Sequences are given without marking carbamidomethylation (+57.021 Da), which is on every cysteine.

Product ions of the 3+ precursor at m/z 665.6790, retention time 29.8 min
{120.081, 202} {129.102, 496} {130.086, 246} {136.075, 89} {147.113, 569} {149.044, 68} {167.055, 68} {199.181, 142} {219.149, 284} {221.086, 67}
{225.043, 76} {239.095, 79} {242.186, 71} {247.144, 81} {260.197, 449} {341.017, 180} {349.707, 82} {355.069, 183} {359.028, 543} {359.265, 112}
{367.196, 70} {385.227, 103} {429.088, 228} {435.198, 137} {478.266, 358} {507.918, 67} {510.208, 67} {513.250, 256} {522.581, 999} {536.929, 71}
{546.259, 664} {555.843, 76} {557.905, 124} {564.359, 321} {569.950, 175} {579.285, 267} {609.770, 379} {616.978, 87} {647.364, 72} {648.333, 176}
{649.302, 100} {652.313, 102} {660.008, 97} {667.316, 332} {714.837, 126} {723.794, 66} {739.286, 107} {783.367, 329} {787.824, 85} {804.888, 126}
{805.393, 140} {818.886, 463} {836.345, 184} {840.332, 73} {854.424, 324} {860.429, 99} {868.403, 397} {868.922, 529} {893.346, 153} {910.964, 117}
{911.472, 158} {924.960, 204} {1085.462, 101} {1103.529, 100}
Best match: RYDSCGEPPRIPHAVIK
Estimated probability: 0.99
Theoretical neutral mass: 1994.0156 Da | Precursor error: -0.2 ppm | Explained intensity: 34% | Bond coverage: 9 of 16 | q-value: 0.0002 | Neutral mass: 1994.015 Da
Labelled peaks: y(1)-H2O 129.102, y(1)-NH3 130.086, imm Y 136.075, y(1) 147.113, y(2)-H2O 242.186, y(2) 260.197, y(3) 359.265, b(3) 435.198, y(10)-NH3(2+) 555.843, y(10)(2+) 564.359, b(10)(2+) 609.770, prec-NH3(3+) 660.008, b(12)(2+) 714.837, b(6) 739.286, b(13)(2+) 783.367, b(14)(2+) 818.886, y(16)-H2O(2+) 910.964, y(16)-H2O(2+) M+1 911.472, b(16)(2+) 924.960

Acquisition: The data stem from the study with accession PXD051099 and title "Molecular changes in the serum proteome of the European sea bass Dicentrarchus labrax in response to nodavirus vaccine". Source species: Dicentrarchus labrax. Digested with trypsin. Spectra were acquired on Orbitrap Exploris 480.